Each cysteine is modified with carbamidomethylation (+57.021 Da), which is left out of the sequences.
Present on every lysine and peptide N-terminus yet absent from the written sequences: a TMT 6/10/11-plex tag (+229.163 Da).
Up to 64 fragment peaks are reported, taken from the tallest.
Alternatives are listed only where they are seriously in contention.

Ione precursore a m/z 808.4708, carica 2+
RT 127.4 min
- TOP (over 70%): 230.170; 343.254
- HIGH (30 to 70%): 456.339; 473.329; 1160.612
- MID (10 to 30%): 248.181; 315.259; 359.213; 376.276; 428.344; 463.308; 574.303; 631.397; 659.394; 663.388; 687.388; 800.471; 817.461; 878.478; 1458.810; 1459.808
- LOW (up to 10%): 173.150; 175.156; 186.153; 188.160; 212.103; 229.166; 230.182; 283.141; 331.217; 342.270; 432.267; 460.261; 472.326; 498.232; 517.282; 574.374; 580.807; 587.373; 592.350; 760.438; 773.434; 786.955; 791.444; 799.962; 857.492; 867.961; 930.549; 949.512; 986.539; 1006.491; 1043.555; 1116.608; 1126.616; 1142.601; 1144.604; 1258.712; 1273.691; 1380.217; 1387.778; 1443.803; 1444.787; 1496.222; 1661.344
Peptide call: LIPNASQAESK (prob. 99%)
Monoisotopic mass: 1614.9347 Da; Backbone bonds with an ion: 9 of 10; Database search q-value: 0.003; Protein match: 14-3-3 protein zeta/delta (YWHAZ, P63104); Peptide ends: one end was not made by the enzyme; Stretches of unproven order: P3-N4
Peaks accounted for:
212.10	int. PN
230.17	whole tag
283.14	int. PNA
315.26	a1
343.25	b1
376.28	y1
428.34	a2
456.34	b2
463.31	y2
498.23	int. PNASQ
580.81	y9^2+
592.35	y3
663.39	y4
773.43	y5-H2O
791.44	y5
799.96	p-NH3^2+
800.47	p-NH3^2+ isotope
878.48	y6
949.51	y7
1142.60	y9-H2O
1160.61	y9
1273.69	y10

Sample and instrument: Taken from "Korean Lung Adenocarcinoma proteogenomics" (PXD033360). Species: Homo sapiens. Experimental condition: material: lung tissue; clinical group: never-smoker lung adenocarcinoma without EGFR or ALK alteration; extract: tryptic peptides, high-pH reversed-phase fraction, global proteome; fraction: 9. Digestion protease: trypsin. Fragmentation by HCD; spectra measured on Q Exactive.